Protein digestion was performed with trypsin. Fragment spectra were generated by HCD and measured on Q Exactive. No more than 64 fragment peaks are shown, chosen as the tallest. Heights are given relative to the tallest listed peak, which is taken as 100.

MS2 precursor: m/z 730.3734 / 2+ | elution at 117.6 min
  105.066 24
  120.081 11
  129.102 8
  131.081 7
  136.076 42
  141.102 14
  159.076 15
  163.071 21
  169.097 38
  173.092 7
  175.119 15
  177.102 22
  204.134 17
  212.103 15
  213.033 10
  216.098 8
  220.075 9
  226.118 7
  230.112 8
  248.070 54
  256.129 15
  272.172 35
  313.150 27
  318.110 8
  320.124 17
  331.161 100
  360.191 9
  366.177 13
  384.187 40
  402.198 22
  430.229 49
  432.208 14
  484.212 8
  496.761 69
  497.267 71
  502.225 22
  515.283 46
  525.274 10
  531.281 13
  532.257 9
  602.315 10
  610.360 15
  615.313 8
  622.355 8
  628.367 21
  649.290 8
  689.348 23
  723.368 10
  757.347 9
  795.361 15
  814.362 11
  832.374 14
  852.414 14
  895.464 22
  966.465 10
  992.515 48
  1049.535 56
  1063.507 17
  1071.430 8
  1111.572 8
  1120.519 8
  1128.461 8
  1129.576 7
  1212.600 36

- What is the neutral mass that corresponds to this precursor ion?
  1458.732 Da. Working: subtract the proton mass 1.00728 from the m/z, then multiply by 2.

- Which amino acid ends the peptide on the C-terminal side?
  Glycine, written G.

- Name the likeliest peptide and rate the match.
  SAATALIGQTNTPASG [99%]

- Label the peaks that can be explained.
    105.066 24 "?"
  120.081 11 "?"
  129.102 8 "?"
  131.081 7 "a2"
  136.076 42 "?"
  141.102 14 "?"
  159.076 15 "b2"
  163.071 21 "y2"
  169.097 38 "?"
  173.092 7 "?"
  175.119 15 "?"
  177.102 22 "?"
  204.134 17 "?"
  212.103 15 "b3-H2O"
  213.033 10 "?"
  216.098 8 "y3-H2O"
  220.075 9 "?"
  226.118 7 "?"
  230.112 8 "b3"
  248.070 54 "?"
  256.129 15 "internal PAS"
  272.172 35 "?"
  313.150 27 "b4-H2O"
  318.110 8 "?"
  320.124 17 "?"
  331.161 100 "b4"
  360.191 9 "?"
  366.177 13 "?"
  384.187 40 "b5-H2O"
  402.198 22 "b5"
  430.229 49 "?"
  432.208 14 "y5"
  484.212 8 "?"
  496.761 69 "?"
  497.267 71 "b6-H2O"
  502.225 22 "?"
  515.283 46 "b6"
  525.274 10 "?"
  531.281 13 "?"
  532.257 9 "?"
  602.315 10 "?"
  610.360 15 "b7-H2O"
  615.313 8 "?"
  622.355 8 "?"
  628.367 21 "b7"
  649.290 8 "?"
  689.348 23 "?"
  723.368 10 "?"
  757.347 9 "y8-H2O"
  795.361 15 "?"
  814.362 11 "y9-H2O"
  832.374 14 "y9"
  852.414 14 "?"
  895.464 22 "?"
  966.465 10 "?"
  992.515 48 "?"
  1049.535 56 "?"
  1063.507 17 "?"
  1071.430 8 "?"
  1111.572 8 "b12-H2O"
  1120.519 8 "?"
  1128.461 8 "?"
  1129.576 7 "b12"
  1212.600 36 "?"

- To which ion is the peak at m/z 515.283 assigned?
  The peak at m/z 515.283 comes from b6, that is, the first 6 residues (SAATAL), charge 1+.

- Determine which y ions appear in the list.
  y2, y5 and y9.

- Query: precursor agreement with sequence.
  The mass error is +0.6 ppm, as the calculated m/z is 730.3730.

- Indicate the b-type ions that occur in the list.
  b2, b3, b4, b5, b6, b7 and b12.